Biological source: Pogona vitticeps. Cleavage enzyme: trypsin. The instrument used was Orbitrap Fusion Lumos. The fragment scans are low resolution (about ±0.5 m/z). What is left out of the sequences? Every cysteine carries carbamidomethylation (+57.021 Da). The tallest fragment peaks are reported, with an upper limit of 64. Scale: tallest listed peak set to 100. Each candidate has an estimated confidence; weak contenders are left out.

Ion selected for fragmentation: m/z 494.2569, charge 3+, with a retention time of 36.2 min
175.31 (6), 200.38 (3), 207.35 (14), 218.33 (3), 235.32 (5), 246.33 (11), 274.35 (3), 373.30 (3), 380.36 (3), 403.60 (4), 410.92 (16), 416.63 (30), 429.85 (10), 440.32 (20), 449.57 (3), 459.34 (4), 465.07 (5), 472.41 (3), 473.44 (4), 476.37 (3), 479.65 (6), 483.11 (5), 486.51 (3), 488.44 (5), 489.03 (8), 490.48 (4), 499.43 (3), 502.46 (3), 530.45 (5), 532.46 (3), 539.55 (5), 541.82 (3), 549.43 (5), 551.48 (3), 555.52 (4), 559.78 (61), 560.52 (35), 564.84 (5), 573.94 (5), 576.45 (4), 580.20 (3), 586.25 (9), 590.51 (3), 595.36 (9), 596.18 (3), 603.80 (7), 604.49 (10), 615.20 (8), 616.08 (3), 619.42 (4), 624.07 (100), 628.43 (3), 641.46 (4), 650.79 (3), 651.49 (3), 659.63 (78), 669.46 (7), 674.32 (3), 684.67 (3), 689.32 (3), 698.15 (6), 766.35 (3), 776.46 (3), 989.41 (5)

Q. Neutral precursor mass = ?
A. Computed: 1479.749 Da. Method: (m/z − 1.00728) × 3.

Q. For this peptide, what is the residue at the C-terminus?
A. Arginine, R.

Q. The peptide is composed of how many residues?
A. Length: 12 residues.

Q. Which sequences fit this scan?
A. YAKMEAEREVVR
Chance of being right: 0.99

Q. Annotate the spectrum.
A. y3 at 373.30, y10³⁺ at 416.63, y7²⁺ at 429.85, y11³⁺ at 440.32, y9²⁺ at 559.78, b10-H2O²⁺ or a5 at 595.36, b10²⁺ at 604.49, y10-H2O²⁺ or y10-NH3²⁺ at 615.20, y10²⁺ at 624.07, y11²⁺ at 659.63

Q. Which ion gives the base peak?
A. The peak at m/z 624.07 is y10²⁺: the last 10 residues (KMEAEREVVR), charge 2+.

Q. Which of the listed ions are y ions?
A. y3, y7, y9, y10 and y11.